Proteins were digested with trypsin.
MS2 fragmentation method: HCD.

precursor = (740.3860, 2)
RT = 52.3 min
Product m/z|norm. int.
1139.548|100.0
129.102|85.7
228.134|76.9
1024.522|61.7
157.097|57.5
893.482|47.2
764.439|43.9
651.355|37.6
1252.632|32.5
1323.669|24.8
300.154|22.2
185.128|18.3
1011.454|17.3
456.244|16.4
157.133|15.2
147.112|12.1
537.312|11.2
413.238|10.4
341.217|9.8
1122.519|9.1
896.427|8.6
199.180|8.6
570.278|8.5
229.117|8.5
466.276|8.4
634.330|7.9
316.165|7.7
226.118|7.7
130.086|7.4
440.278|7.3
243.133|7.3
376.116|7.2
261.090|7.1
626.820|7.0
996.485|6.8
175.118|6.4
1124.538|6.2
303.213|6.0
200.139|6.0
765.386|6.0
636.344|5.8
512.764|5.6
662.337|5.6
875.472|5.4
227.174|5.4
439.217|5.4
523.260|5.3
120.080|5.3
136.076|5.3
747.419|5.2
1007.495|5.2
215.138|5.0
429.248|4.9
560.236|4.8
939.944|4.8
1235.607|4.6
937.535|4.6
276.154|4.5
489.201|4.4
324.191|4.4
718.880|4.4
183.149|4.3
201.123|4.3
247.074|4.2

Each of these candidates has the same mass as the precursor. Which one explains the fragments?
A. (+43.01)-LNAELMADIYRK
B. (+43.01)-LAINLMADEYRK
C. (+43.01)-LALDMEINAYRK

Candidate C, (+43.01)-LALDMEINAYRK. A count of matched b and y ions gives 6 for A, 12 for B and 19 for C.

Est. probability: 99%
Fragment assignments:
147.112 y1
303.213 y2
466.276 y3
537.312 y4
651.355 y5
764.439 y6
893.482 y7
1024.522 y8
512.764 y8++
1139.548 y9
570.278 y9++
1252.632 y10
626.820 y10++
1323.669 y11
662.337 y11++
157.097 b1
228.134 b2
341.217 b3
456.244 b4
130.086 y1-NH3
634.330 y5-NH3
747.419 y6-NH3
875.472 y7-H2O
1007.495 y8-NH3
1122.519 y9-NH3
1235.607 y10-NH3
996.485 b9-H2O
129.102 a1
200.139 a2
157.133 internal-AL-CO
185.128 internal-AL
201.123 internal-LD-CO
215.138 internal-EI-CO
229.117 internal-LD
243.133 internal-EI
247.074 internal-DM
261.090 internal-ME
300.154 internal-ALD
376.116 internal-DME
489.201 internal-LDME
136.076 immonium Y